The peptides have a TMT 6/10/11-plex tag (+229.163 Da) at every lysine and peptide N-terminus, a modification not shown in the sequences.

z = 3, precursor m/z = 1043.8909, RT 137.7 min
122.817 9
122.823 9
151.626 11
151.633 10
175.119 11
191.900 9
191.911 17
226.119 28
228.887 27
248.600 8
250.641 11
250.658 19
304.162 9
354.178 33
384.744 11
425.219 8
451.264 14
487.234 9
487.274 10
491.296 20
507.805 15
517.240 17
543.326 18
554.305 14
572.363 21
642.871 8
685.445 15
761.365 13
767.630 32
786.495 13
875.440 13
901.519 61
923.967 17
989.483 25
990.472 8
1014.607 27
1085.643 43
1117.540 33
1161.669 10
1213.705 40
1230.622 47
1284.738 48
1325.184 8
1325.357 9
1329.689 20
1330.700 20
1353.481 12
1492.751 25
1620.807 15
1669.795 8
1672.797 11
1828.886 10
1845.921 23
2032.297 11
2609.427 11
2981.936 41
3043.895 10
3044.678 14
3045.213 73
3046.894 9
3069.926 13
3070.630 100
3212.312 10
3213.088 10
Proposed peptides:
- TIQLTDLAQAPQQYVLQNSYAHLER | 0.99
Mods: only the fixed ones
Theoretical neutral mass: 3128.6458 Da
Precursor mass error: +1.6 ppm
Matched intensity: 45%
Observed mass: 3128.651 Da
Identified fragments: y1 175.119 | y2 304.162 | int. PQQ 354.178 | int. PQQY 517.240 | y4 554.305 | b3 572.363 | b4 685.445 | b5 786.495 | y7 875.440 | b6 901.519 | y8 989.483 | b7 1014.607 | b8 1085.643 | y9 1117.540 | b9 1213.705 | y10 1230.622 | b10 1284.738 | y11 1329.689 | y11 M+1 1330.700 | y12 1492.751 | y13 1620.807 | y15-NH3 1828.886 | y15 1845.921

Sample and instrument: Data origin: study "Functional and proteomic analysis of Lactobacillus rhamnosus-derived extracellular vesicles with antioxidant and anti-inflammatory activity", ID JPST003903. The material is from Lacticaseibacillus rhamnosus. Sample details: strain: BS-Pro-8 (KCTC 15876BP); material: bacterial vesicles (extracellular vesicles and cell-derived vesicles, pooled); method: TMT 6-plex, nano-LC C18, Orbitrap Exploris 480; tmt channels: extracellular vesicles and cell-derived vesicles. The protein sample was treated with trypsin for digestion. Fragmentation = HCD.